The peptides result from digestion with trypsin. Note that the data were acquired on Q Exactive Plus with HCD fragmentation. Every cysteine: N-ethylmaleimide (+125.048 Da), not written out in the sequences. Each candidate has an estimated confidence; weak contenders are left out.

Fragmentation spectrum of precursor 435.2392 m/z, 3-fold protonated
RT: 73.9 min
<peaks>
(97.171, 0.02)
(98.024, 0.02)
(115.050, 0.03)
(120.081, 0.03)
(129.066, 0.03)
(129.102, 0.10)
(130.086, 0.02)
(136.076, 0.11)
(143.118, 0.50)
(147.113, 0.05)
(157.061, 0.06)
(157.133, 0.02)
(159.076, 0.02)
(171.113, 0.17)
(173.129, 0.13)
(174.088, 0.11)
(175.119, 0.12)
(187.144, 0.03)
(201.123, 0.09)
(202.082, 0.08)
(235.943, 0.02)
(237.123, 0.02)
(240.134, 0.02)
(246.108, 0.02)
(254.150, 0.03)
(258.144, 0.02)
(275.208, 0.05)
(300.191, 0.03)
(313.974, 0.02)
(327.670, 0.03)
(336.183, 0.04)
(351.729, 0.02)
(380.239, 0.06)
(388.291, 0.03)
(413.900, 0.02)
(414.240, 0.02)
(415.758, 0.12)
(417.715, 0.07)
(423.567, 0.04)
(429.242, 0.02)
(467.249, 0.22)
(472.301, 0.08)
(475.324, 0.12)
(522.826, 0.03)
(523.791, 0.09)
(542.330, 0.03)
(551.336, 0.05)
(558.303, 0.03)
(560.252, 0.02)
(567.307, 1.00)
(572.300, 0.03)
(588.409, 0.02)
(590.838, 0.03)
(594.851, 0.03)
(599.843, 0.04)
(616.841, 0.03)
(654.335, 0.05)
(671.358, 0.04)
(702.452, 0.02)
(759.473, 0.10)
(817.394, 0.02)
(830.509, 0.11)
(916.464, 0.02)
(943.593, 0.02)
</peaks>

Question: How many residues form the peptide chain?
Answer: It contains 11 residues.

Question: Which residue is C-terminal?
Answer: That is arginine (R).

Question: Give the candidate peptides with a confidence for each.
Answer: {"AVSIVYPNRER": 0.90}

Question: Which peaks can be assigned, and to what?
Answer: y1 = 175.119, y5 = 671.358, y5^2 = 336.183, y6^2 = 417.715, y7^2 = 467.249, y8^2 = 523.791, y9^2 = 567.307, y10^2 = 616.841, b2 = 171.113, b3 = 258.144, y5-NH3 = 654.335, y5-NH3^2 = 327.670, y6-NH3 = 817.394, y7-NH3 = 916.464, y9-H2O^2 = 558.303, b3-H2O = 240.134, a2 = 143.118, precursor-H2O^3 = 429.242, internal SI-CO = 173.129, internal SI = 201.123, internal VSI = 300.191, immonium Y = 136.076
Another precursor seems to contribute: NSGTLAGNISIKK (3+), giving y1 = 147.113, b2 = 202.082, y2 = 275.208, y3 = 388.291, y4 = 475.324, y5 = 588.409, y6 = 702.452, y7 = 759.473, y8 = 830.509, y9 = 943.593